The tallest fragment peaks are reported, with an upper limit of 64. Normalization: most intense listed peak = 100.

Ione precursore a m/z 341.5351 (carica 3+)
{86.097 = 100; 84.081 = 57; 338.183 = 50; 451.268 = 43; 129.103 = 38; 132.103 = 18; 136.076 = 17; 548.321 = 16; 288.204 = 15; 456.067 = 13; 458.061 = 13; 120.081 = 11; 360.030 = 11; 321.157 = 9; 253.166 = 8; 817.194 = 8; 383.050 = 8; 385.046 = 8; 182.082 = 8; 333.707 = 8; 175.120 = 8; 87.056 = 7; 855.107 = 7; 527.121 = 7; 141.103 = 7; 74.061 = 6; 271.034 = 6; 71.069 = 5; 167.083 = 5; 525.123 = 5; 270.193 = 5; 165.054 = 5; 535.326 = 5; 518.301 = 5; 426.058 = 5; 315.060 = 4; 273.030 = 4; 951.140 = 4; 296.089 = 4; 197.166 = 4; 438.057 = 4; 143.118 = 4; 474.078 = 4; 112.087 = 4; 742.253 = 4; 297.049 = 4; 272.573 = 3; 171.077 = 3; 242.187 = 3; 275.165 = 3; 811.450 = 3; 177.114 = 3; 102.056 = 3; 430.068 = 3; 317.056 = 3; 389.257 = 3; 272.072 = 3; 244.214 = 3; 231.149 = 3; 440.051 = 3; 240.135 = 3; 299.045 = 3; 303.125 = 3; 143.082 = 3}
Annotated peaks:
ion	m/z
y1	132.10
b2	242.19
b3	389.26
b4	518.30
Imm-T	74.06
Imm-K-17	84.08
Imm-L/I	86.10
Imm-E	102.06
Imm-F	120.08
Putative IDs:
1. KLFEKSTGL | 90%
Modifications: none | Formula: C47H79N11O14 | Calculated mass: 1021.5808 Da | From protein: Centromere protein R (ITGB3BP, Q13352) | Organism: Homo sapiens | Precursor neutral mass: 1021.583 Da

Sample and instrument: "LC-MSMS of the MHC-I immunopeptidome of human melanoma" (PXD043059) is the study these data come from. Material from Homo sapiens was analysed. Recorded for this sample: extract: MHC class I immunoprecipitated peptides. The samples were not digested with a protease. These spectra were measured on orbitrap.